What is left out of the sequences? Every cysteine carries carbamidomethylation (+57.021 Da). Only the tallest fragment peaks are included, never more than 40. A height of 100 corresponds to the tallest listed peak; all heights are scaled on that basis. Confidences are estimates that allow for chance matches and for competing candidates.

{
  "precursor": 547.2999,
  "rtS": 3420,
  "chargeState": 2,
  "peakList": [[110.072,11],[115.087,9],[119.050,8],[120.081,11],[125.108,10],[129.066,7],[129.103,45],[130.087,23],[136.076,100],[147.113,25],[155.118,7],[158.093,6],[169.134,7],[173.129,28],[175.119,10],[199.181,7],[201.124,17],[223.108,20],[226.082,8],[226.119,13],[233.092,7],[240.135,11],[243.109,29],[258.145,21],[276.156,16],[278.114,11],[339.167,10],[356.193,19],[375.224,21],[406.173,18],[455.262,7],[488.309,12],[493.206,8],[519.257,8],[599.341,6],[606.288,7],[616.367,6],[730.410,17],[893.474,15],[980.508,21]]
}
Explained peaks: y1-18 (129.103), y1-17 (130.087), imm. Y (136.076), y1 (147.113), a2 (173.129), b2 (201.124), internal-NQ (243.109), y2-18 (258.145), y2 (276.156), internal-YN (278.114), internal-NQL (356.193), y3 (375.224), internal-YNQ (406.173), internal-NQLV (455.262), y4 (488.309), internal-SYNQ (493.206), internal-YNQL (519.257), y5-17 (599.341), b5 (606.288), y5 (616.367), y6 (730.410), y7 (893.474), y8 (980.508)
Interpretation: LSYNQLVEK
How sure: 99%
Precursor error: +3.4 ppm
Share of listed intensity explained: 75%
Cleavages seen: 8 of 8
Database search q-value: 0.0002
Protein's organism: Mus musculus
Order not fixed by the main ion series: none

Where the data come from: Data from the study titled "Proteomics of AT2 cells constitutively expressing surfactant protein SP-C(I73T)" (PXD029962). The biological source of the sample is Mus musculus. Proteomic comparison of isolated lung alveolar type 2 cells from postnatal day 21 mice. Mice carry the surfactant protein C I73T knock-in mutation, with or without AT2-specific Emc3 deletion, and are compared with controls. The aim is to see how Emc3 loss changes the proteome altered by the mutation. AT2 cells isolated, proteins extracted by MPLEx, reduced, alkylated, trypsin digested, C18 desalted; nanoLC (70 cm C18) on Q Exactive HF-X, data-dependent HCD, label-free. Digest: trypsin. The peptide ions were fragmented by HCD.